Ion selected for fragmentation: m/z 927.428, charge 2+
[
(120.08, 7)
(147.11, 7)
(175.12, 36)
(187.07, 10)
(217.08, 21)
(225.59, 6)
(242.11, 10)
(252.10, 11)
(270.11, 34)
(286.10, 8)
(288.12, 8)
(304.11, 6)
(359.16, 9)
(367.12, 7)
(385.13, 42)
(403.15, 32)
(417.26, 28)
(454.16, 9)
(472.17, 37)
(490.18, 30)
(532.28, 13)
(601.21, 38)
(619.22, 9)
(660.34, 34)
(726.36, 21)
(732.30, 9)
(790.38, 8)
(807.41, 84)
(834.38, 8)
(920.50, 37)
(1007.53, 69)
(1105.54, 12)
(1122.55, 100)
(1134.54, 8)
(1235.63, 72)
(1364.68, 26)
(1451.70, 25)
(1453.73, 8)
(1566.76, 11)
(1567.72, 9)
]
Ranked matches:
1. [Acetyl]-GSTDSELDSIFQDNKR, probability 99%
Theoretical neutral mass: 1852.8439 Da
Matched intensity: 91%
Bonds covered: 13 of 15
Protein's organism: Solanum lycopersicum
Measured neutral mass: 1852.841 Da
Order not fixed by the main ion series: G1-S2, N14-K15
Annotation: 1122.55 [y9]; 807.41 [y6]; 1235.63 [y10]; 1007.53 [y8]; 385.13 [b4-18]; 601.21 [b6-18]; 920.50 [y7]; 472.17 [b5-18]; 175.12 [y1]; 660.34 [y5]; 270.11 [b3-18]; 403.15 [b4]; 490.18 [b5]; 417.26 [y3]; 1364.68 [y11]; 1451.70 [y12]; 726.36 [y12^2]; 217.08 [internal TD]; 532.28 [y4]; 1105.54 [y9-17]; 1566.76 [y13]; 187.07 [b2]; 732.30 [b7]; 619.22 [b6]; 288.12 [b3]; 286.10 [internal STD-18]; 834.38 [y14^2]; 790.38 [y6-17]; 120.08 [F immonium]; 304.11 [internal STD]

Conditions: Origin (species): Solanum lycopersicum. Sample conditions: strain: Micro-Tom; material: stamens from 10 mm floral buds. Proteins were cut into peptides with trypsin. Measurements were performed with Q Exactive as the instrument.